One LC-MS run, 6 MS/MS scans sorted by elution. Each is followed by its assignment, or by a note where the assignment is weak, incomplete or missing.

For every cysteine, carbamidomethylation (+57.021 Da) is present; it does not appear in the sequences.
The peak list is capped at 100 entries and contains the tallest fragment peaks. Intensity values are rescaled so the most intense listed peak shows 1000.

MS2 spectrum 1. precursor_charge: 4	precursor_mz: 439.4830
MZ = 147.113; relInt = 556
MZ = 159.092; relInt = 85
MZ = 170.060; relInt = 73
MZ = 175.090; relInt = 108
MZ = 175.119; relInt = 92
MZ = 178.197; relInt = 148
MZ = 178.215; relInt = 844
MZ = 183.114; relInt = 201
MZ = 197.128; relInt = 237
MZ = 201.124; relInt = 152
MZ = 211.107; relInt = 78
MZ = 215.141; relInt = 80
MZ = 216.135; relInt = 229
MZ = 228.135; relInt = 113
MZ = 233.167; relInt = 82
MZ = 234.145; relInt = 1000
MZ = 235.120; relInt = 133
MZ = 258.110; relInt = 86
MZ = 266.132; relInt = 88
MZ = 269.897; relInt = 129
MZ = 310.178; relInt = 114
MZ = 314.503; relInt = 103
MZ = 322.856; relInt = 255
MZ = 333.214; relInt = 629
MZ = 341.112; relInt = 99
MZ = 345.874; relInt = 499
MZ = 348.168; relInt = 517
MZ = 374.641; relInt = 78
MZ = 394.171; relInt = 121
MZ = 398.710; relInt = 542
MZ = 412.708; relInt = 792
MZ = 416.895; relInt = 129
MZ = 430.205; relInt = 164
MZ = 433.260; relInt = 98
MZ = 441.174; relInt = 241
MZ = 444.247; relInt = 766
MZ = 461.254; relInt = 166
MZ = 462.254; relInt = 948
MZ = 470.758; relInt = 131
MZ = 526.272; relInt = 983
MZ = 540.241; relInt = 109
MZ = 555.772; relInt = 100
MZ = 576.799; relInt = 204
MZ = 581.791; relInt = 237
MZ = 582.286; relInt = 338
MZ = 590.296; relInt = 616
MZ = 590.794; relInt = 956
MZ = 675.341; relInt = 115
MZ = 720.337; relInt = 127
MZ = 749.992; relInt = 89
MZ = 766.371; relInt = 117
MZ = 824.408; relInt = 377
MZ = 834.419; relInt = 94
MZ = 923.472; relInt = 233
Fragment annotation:
147.113: y(1) +K
234.145: y(2) +S
333.214: y(3) +V
462.254: y(4) +E
211.107: b(2) +[-18.0106]-EV
348.168: b(3) +H
461.254: b(4) +L
590.296: b(5) +E
824.408: b(7) +PH
412.708: b(7)^2
923.472: b(8) +V
526.272: b(9)^2 +Q
590.794: b(10)^2 +E
216.135: y(2)-H2O
444.247: y(4)-H2O
581.791: b(10)-H2O^2
582.286: b(10)-NH3^2
183.114: a(2)
433.260: a(4)
228.135: int VQ
235.120: int PH
258.110: int QE
Best hit: [-18.0106]-EVHLEPHVQEIEVSK (75%)
Neutral mass: 1753.903 Da

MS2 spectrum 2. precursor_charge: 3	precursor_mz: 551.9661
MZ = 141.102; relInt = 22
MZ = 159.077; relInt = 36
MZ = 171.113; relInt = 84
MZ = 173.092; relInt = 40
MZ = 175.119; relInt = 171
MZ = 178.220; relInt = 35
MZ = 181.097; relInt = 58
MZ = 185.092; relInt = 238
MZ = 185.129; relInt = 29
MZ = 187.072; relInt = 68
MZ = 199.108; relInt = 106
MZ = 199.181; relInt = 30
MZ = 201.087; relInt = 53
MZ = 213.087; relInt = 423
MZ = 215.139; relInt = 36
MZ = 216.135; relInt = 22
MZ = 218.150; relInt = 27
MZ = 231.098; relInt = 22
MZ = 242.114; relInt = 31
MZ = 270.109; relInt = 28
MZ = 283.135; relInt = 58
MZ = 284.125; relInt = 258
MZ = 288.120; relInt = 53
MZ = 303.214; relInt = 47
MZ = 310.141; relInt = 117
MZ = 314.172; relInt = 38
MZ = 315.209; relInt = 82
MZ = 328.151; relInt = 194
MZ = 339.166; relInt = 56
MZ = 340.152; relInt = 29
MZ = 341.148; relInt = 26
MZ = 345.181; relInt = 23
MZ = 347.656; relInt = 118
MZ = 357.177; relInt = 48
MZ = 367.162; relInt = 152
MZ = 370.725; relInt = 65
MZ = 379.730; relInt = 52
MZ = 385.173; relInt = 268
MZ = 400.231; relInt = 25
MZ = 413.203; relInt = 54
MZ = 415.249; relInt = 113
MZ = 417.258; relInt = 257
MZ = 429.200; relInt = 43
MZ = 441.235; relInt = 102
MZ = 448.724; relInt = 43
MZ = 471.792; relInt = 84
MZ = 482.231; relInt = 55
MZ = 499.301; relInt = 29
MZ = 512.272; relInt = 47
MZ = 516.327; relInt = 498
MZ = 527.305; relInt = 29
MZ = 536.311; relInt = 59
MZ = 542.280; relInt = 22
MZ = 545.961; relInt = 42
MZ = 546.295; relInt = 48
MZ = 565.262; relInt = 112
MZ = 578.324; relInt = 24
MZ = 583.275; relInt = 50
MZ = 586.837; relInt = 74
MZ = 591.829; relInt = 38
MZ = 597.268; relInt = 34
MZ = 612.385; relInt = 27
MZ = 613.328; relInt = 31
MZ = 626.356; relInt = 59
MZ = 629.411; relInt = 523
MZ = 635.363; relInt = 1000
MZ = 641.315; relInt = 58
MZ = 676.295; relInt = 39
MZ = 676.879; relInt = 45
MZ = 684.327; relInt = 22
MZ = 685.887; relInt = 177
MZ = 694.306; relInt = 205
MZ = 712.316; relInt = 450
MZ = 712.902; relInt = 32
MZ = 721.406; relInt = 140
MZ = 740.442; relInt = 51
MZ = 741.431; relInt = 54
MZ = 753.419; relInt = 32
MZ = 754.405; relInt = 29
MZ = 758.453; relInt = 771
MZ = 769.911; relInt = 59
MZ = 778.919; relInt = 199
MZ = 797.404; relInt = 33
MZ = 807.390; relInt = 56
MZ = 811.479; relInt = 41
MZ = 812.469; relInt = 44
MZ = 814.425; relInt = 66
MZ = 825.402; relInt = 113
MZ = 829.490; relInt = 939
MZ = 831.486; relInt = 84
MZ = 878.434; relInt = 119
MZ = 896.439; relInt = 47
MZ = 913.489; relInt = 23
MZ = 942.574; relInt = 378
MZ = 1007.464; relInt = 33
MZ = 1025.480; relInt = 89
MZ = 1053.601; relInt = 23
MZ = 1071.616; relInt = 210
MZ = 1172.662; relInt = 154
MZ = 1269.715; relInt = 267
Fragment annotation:
175.119: y(1) +R
303.214: y(2) +K
417.258: y(3) +N
516.327: y(4) +V
629.411: y(5) +L
315.209: y(5)^2
758.453: y(6) +E
379.730: y(6)^2
829.490: y(7) +A
415.249: y(7)^2
942.574: y(8) +L
471.792: y(8)^2
1071.616: y(9) +E
536.311: y(9)^2
1172.662: y(10) +T
586.837: y(10)^2
1269.715: y(11) +P
635.363: y(11)^2
685.887: y(12)^2 +T
721.406: y(13)^2 +A
778.919: y(14)^2 +D
213.087: b(2) +PD
284.125: b(3) +A
385.173: b(4) +T
583.275: b(6) +PT
712.316: b(7) +E
825.402: b(8) +L
896.439: b(9) +A
1025.480: b(10) +E
400.231: y(3)-NH3
499.301: y(4)-NH3
612.385: y(5)-NH3
740.442: y(6)-H2O
741.431: y(6)-NH3
370.725: y(6)-H2O^2
811.479: y(7)-H2O
812.469: y(7)-NH3
1053.601: y(9)-H2O
527.305: y(9)-H2O^2
578.324: y(10)-NH3^2
626.356: y(11)-H2O^2
676.879: y(12)-H2O^2
769.911: y(14)-H2O^2
367.162: b(4)-H2O
565.262: b(6)-H2O
694.306: b(7)-H2O
807.390: b(8)-H2O
878.434: b(9)-H2O
1007.464: b(10)-H2O
185.092: a(2)
357.177: a(4)
797.404: a(8)
545.961: precursor-H2O^3
546.295: precursor-NH3^3
159.077: int DA-CO
171.113: int TP-CO
173.092: int AT
181.097: int TP-H2O
185.129: int LA
187.072: int DA
199.108: int TP
201.087: int AE
231.098: int TE
270.109: int DAT-H2O
288.120: int DAT
310.141: int PTE-H2O
314.172: int ELA
328.151: int PTE
429.200: int TPTE
441.235: int PTEL
512.272: int PTELA
641.315: int PTELAE
Best hit: PDATPTELAELVNKR (99%)
Formula: C71H120N20O25
Theoretical neutral mass: 1652.8733 Da
Error: +1.9 ppm
Explained intensity: 91%
Organism: Macaca mulatta
Neutral mass: 1652.876 Da

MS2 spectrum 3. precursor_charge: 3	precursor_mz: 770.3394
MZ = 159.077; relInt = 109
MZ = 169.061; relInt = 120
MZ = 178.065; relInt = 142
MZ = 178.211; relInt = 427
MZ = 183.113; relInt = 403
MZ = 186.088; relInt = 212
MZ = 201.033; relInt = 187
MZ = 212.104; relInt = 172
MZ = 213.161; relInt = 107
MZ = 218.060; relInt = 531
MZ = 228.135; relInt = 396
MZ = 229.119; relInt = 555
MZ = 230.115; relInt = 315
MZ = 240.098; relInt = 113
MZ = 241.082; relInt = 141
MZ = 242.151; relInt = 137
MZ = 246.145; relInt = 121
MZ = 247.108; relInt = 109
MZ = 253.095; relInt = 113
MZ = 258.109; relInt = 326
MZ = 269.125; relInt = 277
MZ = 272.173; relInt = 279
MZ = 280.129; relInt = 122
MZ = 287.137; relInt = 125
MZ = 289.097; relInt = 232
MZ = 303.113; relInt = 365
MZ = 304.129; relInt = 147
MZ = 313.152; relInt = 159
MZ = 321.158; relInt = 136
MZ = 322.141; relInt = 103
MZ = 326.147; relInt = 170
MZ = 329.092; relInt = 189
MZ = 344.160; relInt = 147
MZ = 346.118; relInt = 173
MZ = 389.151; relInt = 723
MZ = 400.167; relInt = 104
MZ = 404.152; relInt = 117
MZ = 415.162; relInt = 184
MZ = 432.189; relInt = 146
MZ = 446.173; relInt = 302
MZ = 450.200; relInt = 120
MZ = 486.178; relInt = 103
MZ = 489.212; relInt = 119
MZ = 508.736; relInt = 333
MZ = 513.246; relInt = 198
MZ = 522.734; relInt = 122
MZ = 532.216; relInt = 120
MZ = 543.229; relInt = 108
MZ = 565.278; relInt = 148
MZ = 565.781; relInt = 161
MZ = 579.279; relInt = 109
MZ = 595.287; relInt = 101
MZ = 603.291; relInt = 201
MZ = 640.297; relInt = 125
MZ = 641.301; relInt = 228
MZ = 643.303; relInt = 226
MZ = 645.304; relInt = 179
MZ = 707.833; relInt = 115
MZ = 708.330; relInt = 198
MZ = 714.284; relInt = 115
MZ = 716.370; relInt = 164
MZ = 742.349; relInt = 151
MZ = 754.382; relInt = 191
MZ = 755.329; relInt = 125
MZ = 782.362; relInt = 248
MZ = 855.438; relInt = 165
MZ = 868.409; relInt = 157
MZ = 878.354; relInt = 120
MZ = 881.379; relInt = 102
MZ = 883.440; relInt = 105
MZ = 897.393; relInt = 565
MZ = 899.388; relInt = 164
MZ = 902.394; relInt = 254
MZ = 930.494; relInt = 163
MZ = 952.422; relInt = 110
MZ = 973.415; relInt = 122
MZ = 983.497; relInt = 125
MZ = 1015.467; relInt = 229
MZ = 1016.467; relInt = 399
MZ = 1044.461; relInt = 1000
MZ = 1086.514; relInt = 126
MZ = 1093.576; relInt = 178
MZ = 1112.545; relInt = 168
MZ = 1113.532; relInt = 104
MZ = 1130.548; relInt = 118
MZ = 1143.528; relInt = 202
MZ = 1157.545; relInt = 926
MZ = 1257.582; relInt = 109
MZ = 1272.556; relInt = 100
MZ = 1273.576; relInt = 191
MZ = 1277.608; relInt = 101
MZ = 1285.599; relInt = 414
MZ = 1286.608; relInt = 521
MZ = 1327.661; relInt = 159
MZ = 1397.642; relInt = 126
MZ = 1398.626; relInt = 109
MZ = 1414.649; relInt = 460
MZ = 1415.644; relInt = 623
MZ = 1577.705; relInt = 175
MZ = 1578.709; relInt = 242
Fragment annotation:
246.145: y(2) +QV
303.113: b(3) +AAC
532.216: b(5) +TQ
645.304: b(6) +L
782.362: b(7) +H
897.393: b(8) +D
1044.461: b(9) +F
522.734: b(9)^2
1157.545: b(10) +L
579.279: b(10)^2
1285.599: b(11) +Q
643.303: b(11)^2
1414.649: b(12) +E
707.833: b(12)^2
1577.705: b(13) +Y
952.422: b(17)^2
228.135: y(2)-H2O
229.119: y(2)-NH3
389.151: y(3)-NH3
446.173: y(4)-NH3
714.284: y(7)-H2O
1016.467: a(9)
304.129: int YGT-H2O
322.141: int YGT
329.092: int Q[-17.0265]GC
346.118: int GCQ
513.246: int LHDF
1286.608: b(11) isotope
1415.644: b(12) isotope
1578.709: b(13) isotope
Best hit: AACTQLHDFLQEYGTQ[-17.0265]GCQV (65%)
Neutral mass: 2307.996 Da

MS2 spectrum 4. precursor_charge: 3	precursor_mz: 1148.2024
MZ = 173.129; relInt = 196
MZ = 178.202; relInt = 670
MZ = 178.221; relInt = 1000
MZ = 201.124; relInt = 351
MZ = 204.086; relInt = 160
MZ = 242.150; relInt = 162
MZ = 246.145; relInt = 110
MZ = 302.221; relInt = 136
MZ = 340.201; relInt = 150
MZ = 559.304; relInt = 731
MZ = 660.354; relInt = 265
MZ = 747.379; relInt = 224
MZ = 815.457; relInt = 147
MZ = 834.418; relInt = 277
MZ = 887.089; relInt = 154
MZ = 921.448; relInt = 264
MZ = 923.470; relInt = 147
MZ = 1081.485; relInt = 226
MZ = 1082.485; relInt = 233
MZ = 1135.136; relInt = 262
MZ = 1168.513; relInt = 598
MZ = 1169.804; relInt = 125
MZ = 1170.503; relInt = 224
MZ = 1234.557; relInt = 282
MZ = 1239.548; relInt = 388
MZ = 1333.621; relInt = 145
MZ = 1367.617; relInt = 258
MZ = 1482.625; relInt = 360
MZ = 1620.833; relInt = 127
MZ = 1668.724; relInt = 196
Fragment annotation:
302.221: y(2) +IR[+14.0157]
559.304: y(4) +PC
660.354: y(5) +T
747.379: y(6) +S
834.418: y(7) +S
921.448: y(8) +S
1081.485: y(9) +C
1168.513: y(10) +S
1239.548: y(11) +A
1367.617: y(12) +Q
1482.625: y(13) +D
1668.724: y(14) +W
201.124: b(2) +SL
173.129: a(2)
242.150: int LQ
340.201: int PNK
1082.485: y(9) isotope
Best hit: SLLQPNKFGGTICSGDVWDQASCSSSTPCIR[+14.0157] (40%)
Neutral mass: 3441.585 Da

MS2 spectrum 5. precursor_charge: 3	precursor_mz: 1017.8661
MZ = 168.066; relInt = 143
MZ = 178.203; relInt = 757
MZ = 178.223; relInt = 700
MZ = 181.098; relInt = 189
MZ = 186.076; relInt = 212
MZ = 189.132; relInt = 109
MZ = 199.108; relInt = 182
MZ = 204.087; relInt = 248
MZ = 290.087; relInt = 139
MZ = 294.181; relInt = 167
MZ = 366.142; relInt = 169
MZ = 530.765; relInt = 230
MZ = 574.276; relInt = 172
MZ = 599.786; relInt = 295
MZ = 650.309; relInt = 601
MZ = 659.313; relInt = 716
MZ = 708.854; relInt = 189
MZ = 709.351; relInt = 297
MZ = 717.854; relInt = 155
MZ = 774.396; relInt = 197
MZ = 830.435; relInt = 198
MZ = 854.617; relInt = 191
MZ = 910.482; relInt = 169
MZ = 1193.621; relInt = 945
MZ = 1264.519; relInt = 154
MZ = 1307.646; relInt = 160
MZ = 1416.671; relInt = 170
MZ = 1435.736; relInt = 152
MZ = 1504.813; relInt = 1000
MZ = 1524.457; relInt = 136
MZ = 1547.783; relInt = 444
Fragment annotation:
1193.621: y(10)
1504.813: y(13) +PTL
830.435: b(8)
530.765: b(10)^2 +TE
574.276: b(11)^2 +S
717.854: b(14)^2 +STV
1547.783: b(15) +I
774.396: b(15)^2
659.313: b(13)-H2O^2
1416.671: b(14)-H2O
708.854: b(14)-H2O^2
709.351: b(14)-NH3^2
181.098: int PT-H2O
199.108: int PT
Best hit: SIHAHGVQTESSTVIPTLPGETLTYVWK (60%)
Neutral mass: 3050.576 Da

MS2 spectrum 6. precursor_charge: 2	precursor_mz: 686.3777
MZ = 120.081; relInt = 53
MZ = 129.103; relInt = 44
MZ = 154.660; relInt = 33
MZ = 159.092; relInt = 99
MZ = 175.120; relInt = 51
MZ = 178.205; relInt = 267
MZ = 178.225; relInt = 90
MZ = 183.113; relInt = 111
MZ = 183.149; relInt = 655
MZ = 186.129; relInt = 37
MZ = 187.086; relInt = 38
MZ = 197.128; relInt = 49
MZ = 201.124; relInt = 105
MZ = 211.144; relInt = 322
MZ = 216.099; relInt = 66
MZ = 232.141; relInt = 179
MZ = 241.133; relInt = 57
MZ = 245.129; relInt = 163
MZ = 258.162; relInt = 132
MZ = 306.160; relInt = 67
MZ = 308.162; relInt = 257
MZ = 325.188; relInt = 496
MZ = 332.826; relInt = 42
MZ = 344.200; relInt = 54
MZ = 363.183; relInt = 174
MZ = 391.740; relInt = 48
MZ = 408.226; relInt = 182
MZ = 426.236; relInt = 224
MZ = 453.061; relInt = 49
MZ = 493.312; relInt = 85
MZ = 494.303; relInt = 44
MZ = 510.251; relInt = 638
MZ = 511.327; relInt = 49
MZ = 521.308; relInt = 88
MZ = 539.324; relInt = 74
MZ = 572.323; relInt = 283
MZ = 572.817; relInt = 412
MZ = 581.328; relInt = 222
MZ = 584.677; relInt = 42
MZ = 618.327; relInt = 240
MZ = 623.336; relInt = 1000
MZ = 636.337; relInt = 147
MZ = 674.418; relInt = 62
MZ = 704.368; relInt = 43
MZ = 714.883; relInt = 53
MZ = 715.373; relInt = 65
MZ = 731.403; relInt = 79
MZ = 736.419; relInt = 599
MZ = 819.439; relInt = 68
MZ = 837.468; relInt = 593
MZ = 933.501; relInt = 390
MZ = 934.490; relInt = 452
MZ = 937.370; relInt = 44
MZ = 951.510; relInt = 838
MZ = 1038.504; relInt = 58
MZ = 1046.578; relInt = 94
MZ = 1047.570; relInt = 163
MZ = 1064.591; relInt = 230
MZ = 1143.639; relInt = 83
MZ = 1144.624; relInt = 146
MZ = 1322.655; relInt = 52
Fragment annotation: none made
Best hit: no reliable match
Neutral mass: 1370.741 Da

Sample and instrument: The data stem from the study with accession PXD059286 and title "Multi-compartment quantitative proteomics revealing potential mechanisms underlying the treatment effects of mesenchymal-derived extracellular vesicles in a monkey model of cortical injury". This one is from Macaca mulatta. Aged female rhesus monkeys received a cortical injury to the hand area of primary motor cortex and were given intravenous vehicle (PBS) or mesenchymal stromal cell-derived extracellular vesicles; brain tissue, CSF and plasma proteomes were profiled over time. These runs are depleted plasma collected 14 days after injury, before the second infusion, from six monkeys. Sample conditions: material: depleted plasma; health: cortical injury of primary motor cortex; time: 14 days after injury (before second infusion). Digestion was done with trypsin. How were the spectra acquired? On Orbitrap Fusion Lumos, using HCD.